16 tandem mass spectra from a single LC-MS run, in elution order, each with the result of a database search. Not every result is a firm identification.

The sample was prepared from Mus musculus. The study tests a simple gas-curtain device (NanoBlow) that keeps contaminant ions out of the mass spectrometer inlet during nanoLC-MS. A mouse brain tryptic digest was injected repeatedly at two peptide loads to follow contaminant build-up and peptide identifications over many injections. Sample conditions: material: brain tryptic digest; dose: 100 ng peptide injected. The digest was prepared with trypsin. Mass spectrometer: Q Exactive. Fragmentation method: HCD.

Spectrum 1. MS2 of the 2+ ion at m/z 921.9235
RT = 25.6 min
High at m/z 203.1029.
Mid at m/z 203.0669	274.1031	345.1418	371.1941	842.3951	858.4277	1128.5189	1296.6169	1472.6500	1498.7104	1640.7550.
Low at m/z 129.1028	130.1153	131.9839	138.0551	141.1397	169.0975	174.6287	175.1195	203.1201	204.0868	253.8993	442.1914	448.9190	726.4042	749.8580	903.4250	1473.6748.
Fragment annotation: 203.1029 -> y2; 371.1941 -> y4; 842.3951 -> y9; 1498.7104 -> y16; 749.8580 -> y16(2+); 203.0669 -> b2; 274.1031 -> b3; 345.1418 -> b4; 442.1914 -> b5; 1472.6500 -> b16; 1640.7550 -> b18; 169.0975 -> int(AP)
Sequence: SDAAPAASDSKPSSAEPAPS (90%)
Monoisotopic mass: 1841.8279 Da; Organism: Mus musculus; Order not shown by the fragments: S1-D2, A6-K11, P12-E16, P17-A18, P19-S20

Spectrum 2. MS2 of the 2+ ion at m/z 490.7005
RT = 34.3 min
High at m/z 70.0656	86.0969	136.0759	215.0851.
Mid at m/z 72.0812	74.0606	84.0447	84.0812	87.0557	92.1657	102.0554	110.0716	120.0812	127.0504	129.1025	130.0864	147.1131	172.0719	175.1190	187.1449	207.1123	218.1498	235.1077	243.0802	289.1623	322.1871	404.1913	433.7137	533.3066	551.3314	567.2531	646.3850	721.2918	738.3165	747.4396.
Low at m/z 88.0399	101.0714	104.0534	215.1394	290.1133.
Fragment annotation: 175.1190 -> y1; 289.1623 -> y2; 404.1913 -> y3; 567.2531 -> y4; 738.3165 -> y6; 243.0802 -> b2; 721.2918 -> y6-NH3; 215.0851 -> a2; 72.0812 -> immonium V; 87.0557 -> immonium N; 88.0399 -> immonium D; 136.0759 -> immonium Y
Sequence: C(pyrocam)VGNYDNR (75%)

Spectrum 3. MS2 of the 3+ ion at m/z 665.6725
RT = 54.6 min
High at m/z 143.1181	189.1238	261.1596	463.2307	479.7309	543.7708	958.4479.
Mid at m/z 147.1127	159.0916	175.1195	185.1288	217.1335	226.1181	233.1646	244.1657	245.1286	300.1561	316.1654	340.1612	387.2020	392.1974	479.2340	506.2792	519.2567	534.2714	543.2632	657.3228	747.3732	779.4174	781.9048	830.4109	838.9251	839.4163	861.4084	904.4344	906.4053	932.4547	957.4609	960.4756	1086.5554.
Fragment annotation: 189.1238 -> y2; 340.1612 -> b3; 781.9048 -> b14(2+); 839.4163 -> b15(2+); 932.4547 -> b17(2+); 300.1561 -> y3-H2O; 830.4109 -> b15-H2O(2+)
Sequence: NPQSILKPHAPTYN(deam)DEGL (55%) or N(deam)PQSILKPHAPTYNDEGL (5%)

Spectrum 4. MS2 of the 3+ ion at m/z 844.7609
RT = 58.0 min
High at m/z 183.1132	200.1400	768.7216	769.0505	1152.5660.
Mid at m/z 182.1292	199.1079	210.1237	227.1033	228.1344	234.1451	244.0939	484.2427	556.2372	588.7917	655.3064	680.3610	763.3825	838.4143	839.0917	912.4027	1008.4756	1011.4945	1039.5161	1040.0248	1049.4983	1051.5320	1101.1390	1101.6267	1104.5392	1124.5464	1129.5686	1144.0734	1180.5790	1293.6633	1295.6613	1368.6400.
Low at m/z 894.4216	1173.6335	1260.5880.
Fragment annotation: 234.1451 -> y2; 199.1079 -> y3(2+); 484.2427 -> y4; 680.3610 -> y6; 1051.5320 -> y9; 1180.5790 -> y10; 1293.6633 -> y11; 1039.5161 -> y19(2+); 1152.5660 -> y21(2+); 768.7216 -> y21(3+); 228.1344 -> b2; 655.3064 -> b7; 1144.0734 -> y21-NH3(2+); 210.1237 -> b2-H2O; 200.1400 -> a2; 838.4143 -> precursor-H2O(3+); 227.1033 -> int(PE); 244.0939 -> int(DQ); 556.2372 -> int(PEGGSQ); 769.0505 -> y21(3+) 13C; 1040.0248 -> y19(2+) 13C
Sequence: QVPEGGSQVQEVLEDQKPVSYSK as its M+1 isotope (40%) or QVPEGGSQ(deam)VQEVLEDQKPVSYSK (25%) or QVPEGGSQVQ(deam)EVLEDQKPVSYSK (20%)
Organism: Mus musculus

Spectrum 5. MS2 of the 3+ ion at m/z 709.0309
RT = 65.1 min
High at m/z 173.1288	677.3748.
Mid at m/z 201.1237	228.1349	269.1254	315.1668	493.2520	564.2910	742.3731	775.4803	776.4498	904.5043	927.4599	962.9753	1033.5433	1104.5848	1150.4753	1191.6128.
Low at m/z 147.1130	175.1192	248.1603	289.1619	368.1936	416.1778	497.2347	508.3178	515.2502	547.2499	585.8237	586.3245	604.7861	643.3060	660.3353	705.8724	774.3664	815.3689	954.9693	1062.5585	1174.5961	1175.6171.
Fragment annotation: 147.1130 -> y1; 248.1603 -> y2; 508.3178 -> y4; 775.4803 -> y7; 1062.5585 -> y10; 1175.6171 -> y11; 927.4599 -> y18(2+); 962.9753 -> y19(2+); 201.1237 -> b2; 368.1936 -> b5-H2O; 173.1288 -> a2
Sequence: SIAGGTDNPHIGDDPGIFITK (90%)
Monoisotopic mass: 2124.0487 Da; Organism: Mus musculus; Order not shown by the fragments: S1-I2, G4-H10, G12-D14, P15-I17, F18-I19

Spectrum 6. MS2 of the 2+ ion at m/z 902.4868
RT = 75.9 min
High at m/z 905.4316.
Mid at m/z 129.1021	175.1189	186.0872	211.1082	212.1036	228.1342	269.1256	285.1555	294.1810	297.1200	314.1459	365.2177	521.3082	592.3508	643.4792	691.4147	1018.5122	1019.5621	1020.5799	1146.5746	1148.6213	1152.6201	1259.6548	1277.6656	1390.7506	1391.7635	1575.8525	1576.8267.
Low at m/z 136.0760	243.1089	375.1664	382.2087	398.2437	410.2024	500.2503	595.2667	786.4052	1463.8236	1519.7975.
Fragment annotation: 294.1810 -> y2; 365.2177 -> y3; 521.3082 -> y5; 592.3508 -> y6; 691.4147 -> y7; 1148.6213 -> y11; 1277.6656 -> y12; 1390.7506 -> y13; 1575.8525 -> y16; 228.1342 -> b2; 285.1555 -> b3; 129.1021 -> y1-H2O; 1259.6548 -> y12-H2O; 211.1082 -> b2-NH3; 186.0872 -> int(GGA); 243.1089 -> int(QGG); 314.1459 -> int(QGGA); 1391.7635 -> y13 13C
Sequence: VQGGALEESQLVAGVAFK as its M+1 isotope (80%)

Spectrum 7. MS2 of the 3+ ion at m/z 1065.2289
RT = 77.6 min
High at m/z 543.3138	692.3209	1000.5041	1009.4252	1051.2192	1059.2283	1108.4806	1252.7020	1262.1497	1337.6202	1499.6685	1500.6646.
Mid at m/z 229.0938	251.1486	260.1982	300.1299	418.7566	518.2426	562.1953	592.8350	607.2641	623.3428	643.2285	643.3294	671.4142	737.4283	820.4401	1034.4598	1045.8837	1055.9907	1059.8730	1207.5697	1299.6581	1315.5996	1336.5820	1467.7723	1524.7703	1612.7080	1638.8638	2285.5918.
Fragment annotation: 260.1982 -> y2; 671.4142 -> y6; 592.8350 -> y10(2+); 1638.8638 -> y14; 737.4283 -> b7; 418.7566 -> b8(2+); 1252.7020 -> b12; 1467.7723 -> b14; 1524.7703 -> y13-NH3; 1059.2283 -> precursor-NH3(3+)
Sequence: RPTPATLVLTSDQSSPEIDEDRIPNSLLK as its M+1 isotope (75%) or RPTPATLVLTSDQ(deam)SSPEIDEDRIPNSLLK (10%)
Organism: Mus musculus

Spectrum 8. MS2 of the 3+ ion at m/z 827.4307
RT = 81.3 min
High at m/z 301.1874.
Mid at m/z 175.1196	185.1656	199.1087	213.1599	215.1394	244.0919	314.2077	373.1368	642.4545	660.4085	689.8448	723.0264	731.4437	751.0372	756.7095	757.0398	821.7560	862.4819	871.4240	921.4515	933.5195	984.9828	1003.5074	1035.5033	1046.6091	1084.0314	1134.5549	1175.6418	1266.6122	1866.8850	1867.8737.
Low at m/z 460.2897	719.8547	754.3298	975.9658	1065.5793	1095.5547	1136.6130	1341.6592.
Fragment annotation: 301.1874 -> y3; 871.4240 -> y16(2+); 984.9828 -> y18(2+); 1035.5033 -> y19(2+); 1084.0314 -> y20(2+); 723.0264 -> y20(3+); 1134.5549 -> y21(2+); 756.7095 -> y21(3+); 213.1599 -> b2; 314.2077 -> b3; 185.1656 -> a2; 821.7560 -> precursor-NH3(3+); 199.1087 -> int(TP); 215.1394 -> int(LT); 757.0398 -> y21(3+) 13C
Sequence: VLTPTQVMNRPSSISWD(-h2o)GLDPGK (15%) or VLTPTQVMNRPSSISWDGLD(-h2o)PGK (15%)

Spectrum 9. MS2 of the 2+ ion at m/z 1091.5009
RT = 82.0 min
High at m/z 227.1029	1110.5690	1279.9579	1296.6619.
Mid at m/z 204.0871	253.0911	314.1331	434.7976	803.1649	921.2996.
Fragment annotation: nothing assigned
Sequence: none found

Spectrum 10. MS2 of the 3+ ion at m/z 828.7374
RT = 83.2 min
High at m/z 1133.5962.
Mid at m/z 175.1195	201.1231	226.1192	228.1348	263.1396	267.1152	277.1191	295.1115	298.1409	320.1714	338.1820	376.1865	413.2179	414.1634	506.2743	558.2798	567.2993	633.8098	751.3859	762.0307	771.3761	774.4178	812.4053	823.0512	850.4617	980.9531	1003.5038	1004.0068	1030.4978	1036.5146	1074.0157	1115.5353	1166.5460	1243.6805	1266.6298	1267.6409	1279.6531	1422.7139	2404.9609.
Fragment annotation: 175.1195 -> y1; 751.3859 -> y6; 850.4617 -> y7; 1133.5962 -> y9; 567.2993 -> y9(2+); 980.9531 -> y15(2+); 1030.4978 -> y16(2+); 1074.0157 -> y17(2+); 762.0307 -> y18(3+); 201.1231 -> b2; 338.1820 -> b3; 320.1714 -> b3-H2O; 506.2743 -> b5-H2O; 823.0512 -> precursor-NH3(3+); 263.1396 -> int(VY)
Sequence: SLHSVYNFC(cam)DKPWVFAQMVR (90%)
Monoisotopic mass: 2483.1878 Da; Organism: Mus musculus; Order not shown by the fragments: S1-L2, Y6-K11, P12-W13, F15-V19

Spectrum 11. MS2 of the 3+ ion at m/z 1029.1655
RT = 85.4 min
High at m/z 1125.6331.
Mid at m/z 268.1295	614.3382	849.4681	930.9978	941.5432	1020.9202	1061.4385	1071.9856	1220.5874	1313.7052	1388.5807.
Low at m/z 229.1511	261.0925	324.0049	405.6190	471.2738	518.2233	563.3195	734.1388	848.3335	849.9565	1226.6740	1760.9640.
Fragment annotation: 941.5432 -> y9; 471.2738 -> y9(2+); 1125.6331 -> y11; 563.3195 -> y11(2+); 1226.6740 -> y12; 1313.7052 -> y13; 849.4681 -> y17(2+); 848.3335 -> b8; 1061.4385 -> b11; 1388.5807 -> b14
Sequence: DTSSNDIN(deam)GGVEPTPSTVSTPSPSADLLGLR (50%) or DTSSN(deam)DINGGVEPTPSTVSTPSPSADLLGLR (10%)

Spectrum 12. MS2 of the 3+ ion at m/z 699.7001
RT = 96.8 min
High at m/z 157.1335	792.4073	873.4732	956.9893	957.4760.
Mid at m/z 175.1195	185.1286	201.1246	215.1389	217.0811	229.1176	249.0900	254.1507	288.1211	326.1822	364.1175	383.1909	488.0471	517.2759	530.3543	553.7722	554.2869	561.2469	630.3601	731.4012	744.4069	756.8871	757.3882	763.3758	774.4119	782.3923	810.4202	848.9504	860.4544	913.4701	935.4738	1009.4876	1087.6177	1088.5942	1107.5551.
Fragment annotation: nothing assigned
Sequence: unidentified

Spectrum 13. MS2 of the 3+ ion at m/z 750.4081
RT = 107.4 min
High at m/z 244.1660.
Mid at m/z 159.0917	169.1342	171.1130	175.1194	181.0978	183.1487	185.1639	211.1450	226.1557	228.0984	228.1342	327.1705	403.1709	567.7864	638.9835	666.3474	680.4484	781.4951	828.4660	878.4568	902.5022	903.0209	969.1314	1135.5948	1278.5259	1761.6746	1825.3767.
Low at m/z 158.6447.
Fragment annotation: 244.1660 -> y2; 171.1130 -> y3(2+); 228.1342 -> b2; 226.1557 -> y2-H2O
Sequence: NIINSQEGVAVSANNISPVPPK as its M+1 isotope (45%)

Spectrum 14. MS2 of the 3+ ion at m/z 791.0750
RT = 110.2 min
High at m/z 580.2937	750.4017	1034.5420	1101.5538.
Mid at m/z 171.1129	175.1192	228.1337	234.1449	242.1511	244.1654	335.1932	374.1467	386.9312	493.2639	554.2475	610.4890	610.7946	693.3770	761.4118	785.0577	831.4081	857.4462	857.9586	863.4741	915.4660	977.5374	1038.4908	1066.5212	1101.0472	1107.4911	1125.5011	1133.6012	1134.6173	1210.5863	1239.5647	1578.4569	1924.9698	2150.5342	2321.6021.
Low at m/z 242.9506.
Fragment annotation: 234.1449 -> y2; 335.1932 -> y3; 493.2639 -> y5; 580.2937 -> y6; 693.3770 -> y7; 750.4017 -> y8; 863.4741 -> y9; 977.5374 -> y10; 1034.5420 -> y11; 1133.6012 -> y12; 1101.0472 -> y23(2+); 171.1129 -> b2; 228.1337 -> b3; 1125.5011 -> b12; 1107.4911 -> b12-H2O; 785.0577 -> precursor-H2O(3+); 1101.5538 -> y23(2+) 13C
Sequence: GLGSDLDSSLASLVGNLGISGTTSK and a sodium ion in place of a proton (+21.982 Da), position not fixed by the fragments (90%)
Organism: Mus musculus

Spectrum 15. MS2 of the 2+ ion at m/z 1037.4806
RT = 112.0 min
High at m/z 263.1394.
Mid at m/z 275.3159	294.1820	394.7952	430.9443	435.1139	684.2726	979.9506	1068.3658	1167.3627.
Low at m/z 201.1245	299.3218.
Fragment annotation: 294.1820 -> y2; 263.1394 -> b2
Sequence: VYFSFINDTFPNC(cam)SSFK as its M+1 isotope (50%)

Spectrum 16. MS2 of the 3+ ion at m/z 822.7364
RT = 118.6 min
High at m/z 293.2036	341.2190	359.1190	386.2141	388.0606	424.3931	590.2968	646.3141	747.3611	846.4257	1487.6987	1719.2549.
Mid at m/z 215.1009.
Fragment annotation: 646.3141 -> y6; 747.3611 -> y7; 846.4257 -> y8
Sequence: NAADM(ox)ILLDDNFASIVTGVEQ(deam)GR (55%)